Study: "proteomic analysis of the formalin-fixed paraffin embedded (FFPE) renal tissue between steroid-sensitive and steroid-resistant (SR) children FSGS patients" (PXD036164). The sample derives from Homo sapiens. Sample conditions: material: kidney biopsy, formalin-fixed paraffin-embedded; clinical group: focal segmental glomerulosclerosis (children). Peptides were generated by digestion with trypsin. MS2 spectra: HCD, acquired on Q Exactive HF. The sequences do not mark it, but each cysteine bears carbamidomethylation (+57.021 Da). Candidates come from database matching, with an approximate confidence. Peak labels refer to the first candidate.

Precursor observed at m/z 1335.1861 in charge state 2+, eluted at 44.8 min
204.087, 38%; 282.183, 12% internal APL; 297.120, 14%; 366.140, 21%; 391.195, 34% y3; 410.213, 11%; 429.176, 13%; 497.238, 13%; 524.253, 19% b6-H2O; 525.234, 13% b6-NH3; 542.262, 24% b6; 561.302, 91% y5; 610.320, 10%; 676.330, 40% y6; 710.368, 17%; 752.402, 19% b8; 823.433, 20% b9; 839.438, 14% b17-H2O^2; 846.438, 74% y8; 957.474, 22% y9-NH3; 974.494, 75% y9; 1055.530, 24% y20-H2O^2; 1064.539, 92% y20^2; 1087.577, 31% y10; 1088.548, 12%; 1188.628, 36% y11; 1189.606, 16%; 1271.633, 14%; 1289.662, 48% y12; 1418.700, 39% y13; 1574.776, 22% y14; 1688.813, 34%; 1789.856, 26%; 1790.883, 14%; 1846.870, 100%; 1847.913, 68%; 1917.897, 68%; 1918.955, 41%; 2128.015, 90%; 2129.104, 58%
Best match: LDQGGAPLAGTNK(fo)ETTIQGLDGLSER [90%]
Monoisotopic mass: 2668.3304 Da
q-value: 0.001
Measured neutral mass: 2668.358 Da